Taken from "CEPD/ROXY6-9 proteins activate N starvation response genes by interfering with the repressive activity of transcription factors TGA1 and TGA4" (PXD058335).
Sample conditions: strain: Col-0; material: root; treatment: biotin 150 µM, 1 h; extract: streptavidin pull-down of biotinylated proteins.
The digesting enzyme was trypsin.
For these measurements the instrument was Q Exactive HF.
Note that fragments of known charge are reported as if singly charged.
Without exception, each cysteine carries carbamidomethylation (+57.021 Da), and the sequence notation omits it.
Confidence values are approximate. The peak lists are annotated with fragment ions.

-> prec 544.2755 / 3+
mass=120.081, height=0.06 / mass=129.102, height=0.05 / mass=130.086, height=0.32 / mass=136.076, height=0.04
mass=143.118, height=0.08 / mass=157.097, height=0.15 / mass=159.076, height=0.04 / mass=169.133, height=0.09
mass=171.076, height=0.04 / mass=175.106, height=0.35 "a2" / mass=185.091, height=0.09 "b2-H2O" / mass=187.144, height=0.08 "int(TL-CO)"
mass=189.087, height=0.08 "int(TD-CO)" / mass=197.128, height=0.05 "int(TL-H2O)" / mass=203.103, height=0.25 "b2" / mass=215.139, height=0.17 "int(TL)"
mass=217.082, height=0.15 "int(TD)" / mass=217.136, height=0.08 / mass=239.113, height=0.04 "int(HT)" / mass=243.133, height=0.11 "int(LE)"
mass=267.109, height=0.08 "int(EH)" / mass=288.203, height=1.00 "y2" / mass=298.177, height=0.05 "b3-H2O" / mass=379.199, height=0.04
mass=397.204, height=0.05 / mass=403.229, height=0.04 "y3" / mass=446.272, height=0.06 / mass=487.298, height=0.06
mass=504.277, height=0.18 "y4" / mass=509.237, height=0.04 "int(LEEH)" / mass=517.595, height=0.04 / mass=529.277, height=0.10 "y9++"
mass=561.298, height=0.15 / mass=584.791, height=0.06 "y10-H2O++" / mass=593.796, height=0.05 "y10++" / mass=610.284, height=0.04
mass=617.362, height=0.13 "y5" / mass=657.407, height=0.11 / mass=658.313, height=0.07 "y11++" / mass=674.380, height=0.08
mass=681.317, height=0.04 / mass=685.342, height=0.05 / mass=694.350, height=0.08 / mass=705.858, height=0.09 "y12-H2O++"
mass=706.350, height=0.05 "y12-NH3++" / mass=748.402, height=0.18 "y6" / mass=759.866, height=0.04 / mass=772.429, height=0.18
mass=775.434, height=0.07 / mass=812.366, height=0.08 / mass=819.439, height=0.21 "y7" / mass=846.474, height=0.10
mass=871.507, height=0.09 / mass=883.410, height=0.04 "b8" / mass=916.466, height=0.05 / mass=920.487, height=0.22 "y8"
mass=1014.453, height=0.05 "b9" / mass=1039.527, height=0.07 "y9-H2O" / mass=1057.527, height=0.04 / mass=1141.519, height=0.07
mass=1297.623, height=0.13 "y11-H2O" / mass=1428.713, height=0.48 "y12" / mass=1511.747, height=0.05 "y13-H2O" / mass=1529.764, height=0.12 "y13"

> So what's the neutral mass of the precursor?
It is 1629.805 Da, since (m/z − 1.00728) × 3 gives that value.

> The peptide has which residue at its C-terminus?
Arginine, i.e. R.

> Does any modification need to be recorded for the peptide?
Modifications to report: none.

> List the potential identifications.
TTLEEHTAMITDIR
Match confidence: 0.99

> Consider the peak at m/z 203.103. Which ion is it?
m/z 203.103 is b2: the first 2 residues (TT), charge 1+.

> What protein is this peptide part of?
Transcriptional corepressor LEUNIG (LUG, Q9FUY2), residues 687 to 700; the same sequence is also encoded elsewhere (other genes: 3).

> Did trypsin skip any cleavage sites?
No, none.

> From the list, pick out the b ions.
b2, b8 and b9.